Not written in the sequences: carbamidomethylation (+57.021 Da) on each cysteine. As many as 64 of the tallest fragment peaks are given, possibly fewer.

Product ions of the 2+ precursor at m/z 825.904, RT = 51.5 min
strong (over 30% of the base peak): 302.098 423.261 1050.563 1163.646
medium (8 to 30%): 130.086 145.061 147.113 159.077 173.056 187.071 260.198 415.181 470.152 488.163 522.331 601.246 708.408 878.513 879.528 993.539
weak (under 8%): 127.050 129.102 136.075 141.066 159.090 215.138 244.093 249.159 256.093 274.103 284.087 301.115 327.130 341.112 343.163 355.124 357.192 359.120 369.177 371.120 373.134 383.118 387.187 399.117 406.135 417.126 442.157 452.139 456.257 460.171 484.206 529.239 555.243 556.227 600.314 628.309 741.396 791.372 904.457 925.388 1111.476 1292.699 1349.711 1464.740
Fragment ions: 147.113 = y1; 260.198 = y2; 423.261 = y3; 522.331 = y4; 708.408 = y5; 878.513 = y7; 993.539 = y8; 1050.563 = y9; 1163.646 = y10; 1292.699 = y11; 1349.711 = y12; 1464.740 = y13; 187.071 = b2; 302.098 = b3; 359.120 = b4; 488.163 = b5; 601.246 = b6; 129.102 = y1-H2O; 130.086 = y1-NH3; 284.087 = b3-H2O; 341.112 = b4-H2O; 470.152 = b5-H2O; 925.388 = b10-H2O; 1111.476 = b11-H2O; 159.077 = a2; 274.103 = a3; 460.171 = a5; 145.061 = N(deam)G-CO internal; 173.056 = N(deam)G internal; 244.093 = AN(deam)G internal; 343.163 = IGDG internal; 357.192 = GLW internal; 373.134 = AN(deam)GE internal; 415.181 = N(deam)GEI internal; 136.075 = imm(Y); 159.090 = imm(W)
Best candidate: DAN(deam)GEIGDGLWVYIK [0.99]
Chemical formula: C75H111N17O25 | Backbone bonds with an ion: 12 of 14 | Species: Nezara viridula | Residues whose order the peaks leave open: D1-A2, G9-L10

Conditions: The sample derives from Nezara viridula. Enzymatic digestion was performed using trypsin. Acquired on Q Exactive Plus.